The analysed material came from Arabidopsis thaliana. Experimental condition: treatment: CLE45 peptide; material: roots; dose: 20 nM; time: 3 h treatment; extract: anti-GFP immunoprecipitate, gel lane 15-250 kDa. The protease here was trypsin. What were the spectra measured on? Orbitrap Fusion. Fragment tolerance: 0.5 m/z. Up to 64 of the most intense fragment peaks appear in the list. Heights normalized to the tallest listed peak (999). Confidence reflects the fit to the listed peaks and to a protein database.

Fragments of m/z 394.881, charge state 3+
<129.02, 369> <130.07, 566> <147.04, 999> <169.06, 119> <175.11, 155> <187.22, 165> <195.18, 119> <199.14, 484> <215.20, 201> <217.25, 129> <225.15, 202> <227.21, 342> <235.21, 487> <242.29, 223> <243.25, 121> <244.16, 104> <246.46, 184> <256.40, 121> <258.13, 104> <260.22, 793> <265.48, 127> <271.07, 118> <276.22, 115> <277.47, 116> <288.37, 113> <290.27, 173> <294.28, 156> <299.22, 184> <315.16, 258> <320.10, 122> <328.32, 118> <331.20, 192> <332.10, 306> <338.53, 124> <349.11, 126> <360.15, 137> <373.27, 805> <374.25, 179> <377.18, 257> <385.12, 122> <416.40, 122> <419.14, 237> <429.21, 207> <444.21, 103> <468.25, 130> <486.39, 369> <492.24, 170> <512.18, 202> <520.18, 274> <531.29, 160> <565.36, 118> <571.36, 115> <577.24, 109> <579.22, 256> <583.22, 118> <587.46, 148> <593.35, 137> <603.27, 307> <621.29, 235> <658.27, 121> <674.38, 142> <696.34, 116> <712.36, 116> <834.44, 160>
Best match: NPHSC[Carbamidomethyl]TILIK
Conf.: very high
Formula: C51H87N15O15S; Calculated monoisotopic mass: 1181.6227 Da; Share of listed intensity explained: 34%; Bonds covered: 6 of 9; Order not shown by the fragments: N1-H3, S4-C5
Ion assignments: y1 147.04 | y2 260.22 | y3 373.27 | y4 486.39 | y5 587.46 | y5(2+) 294.28 | y7 834.44 | b3(2+) 175.11 | y1-H2O 129.02 | b3-H2O 331.20 | b3-NH3 332.10 | b4-NH3 419.14 | b3 or b6(2+) 349.11